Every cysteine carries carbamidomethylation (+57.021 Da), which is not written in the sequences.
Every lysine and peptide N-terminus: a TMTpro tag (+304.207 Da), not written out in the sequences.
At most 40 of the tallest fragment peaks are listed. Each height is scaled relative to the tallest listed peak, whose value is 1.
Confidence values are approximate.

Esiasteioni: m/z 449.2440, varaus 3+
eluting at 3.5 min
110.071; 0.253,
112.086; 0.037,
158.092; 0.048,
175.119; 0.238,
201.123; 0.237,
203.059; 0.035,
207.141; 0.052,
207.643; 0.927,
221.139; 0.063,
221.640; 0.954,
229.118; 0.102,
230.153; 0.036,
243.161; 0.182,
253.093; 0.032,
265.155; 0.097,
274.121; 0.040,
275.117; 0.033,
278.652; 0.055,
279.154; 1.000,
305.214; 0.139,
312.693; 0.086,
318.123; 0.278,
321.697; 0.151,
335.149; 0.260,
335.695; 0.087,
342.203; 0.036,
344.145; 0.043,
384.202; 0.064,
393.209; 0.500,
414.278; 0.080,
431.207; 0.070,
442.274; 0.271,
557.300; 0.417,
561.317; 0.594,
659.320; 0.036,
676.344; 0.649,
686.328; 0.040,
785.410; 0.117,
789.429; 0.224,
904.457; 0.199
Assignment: HDLDLICR
Reliability: confident
Could also be: none found
Monoisotopic mass: 1344.7145 Da
Mass error: -3.2 ppm
Bond coverage: 6 of 7
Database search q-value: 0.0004
Ions assigned: 175.119 is y1 | 335.149 is y2 | 561.317 is y4 | 676.344 is y5 | 789.429 is y6 | 904.457 is y7 | 442.274 is b1 | 221.640 is b1(2+) | 557.300 is b2 | 279.154 is b2(2+) | 335.695 is b3(2+) | 785.410 is b4 | 393.209 is b4(2+) | 158.092 is y1-NH3 | 318.123 is y2-NH3 | 431.207 is y3-NH3 | 659.320 is y5-NH3 | 384.202 is b4-H2O(2+) | 414.278 is a1 | 201.123 is DL-CO internal | 229.118 is DL internal | 274.121 is IC internal | 342.203 is LDL internal | 344.145 is DLD internal | 110.071 is immonium H | 112.086 is immonium R-NH3 | 305.214 is whole tag

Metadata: Sampled organism(s): Homo sapiens. Experimental condition: run type: fraction series; material: spinal cord tissue; extract: high-pH reversed-phase peptide fraction; fraction: 62. Protease: trypsin. Instrument: Orbitrap Astral, HCD.